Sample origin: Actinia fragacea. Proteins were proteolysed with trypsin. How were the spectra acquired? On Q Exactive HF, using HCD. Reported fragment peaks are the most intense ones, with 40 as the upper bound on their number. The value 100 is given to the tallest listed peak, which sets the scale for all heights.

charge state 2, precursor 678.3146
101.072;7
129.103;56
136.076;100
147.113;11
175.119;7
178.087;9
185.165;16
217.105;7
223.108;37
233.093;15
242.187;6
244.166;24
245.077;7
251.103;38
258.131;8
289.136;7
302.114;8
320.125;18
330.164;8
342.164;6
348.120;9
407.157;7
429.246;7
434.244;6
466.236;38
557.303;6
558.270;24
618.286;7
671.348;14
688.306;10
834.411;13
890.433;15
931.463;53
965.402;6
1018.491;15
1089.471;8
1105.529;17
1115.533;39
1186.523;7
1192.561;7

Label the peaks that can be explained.
147.113 = y1 +K, 244.166 = y2 +P, 429.246 = y4 +NA, 557.303 = y5 +Q, 671.348 = y6 +N, 834.411 = y7 +Y, 931.463 = y8 +P, 466.236 = y8++, 1018.491 = y9 +S, 1105.529 = y10 +S, 1192.561 = y11 +S, 251.103 = b2 +YS, 129.103 = y1-H2O, 233.093 = b2-H2O, 320.125 = b3-H2O, 407.157 = b4-H2O, 223.108 = a2, 688.306 = int PYNQNA, 101.072 = Q immonium, 136.076 = Y immonium

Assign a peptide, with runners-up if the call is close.
* YSSSPYNQNAPK [0.99]

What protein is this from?
Amine oxidase (LOC116308554, A0A6P8JAX2, Actinia tenebrosa), residues 300 to 311.

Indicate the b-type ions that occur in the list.
b2.